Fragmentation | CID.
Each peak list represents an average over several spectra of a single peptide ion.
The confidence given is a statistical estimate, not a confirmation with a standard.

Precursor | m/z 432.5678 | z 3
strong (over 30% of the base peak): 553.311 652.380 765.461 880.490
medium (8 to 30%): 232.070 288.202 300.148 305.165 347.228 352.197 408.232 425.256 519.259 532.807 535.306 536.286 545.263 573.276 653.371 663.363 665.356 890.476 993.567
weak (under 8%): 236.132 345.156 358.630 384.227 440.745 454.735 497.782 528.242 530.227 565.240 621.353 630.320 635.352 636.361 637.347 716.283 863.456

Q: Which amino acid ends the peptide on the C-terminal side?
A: Arginine (R)

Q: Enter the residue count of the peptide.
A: 11 residues.

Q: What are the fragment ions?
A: y4+ = 553.311; y7+ = 880.490; y5+ = 652.380; y6+ = 765.461; int(ALD) = 300.148; y8+ = 993.567; b2+ = 232.070; y4-H2O+ = 535.306; y4-NH3+ = 536.286; y3-NH3+ = 408.232; y3+ = 425.256; y9++ = 532.807; y2+ = 288.202; int(C(+57.02)AL) = 345.156; y7-NH3+ = 863.456; y7++ = 440.745; y5-NH3+ = 635.352

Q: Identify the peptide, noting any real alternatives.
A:
* AC(+57.02)ALDLVQHIR (confidence 99%)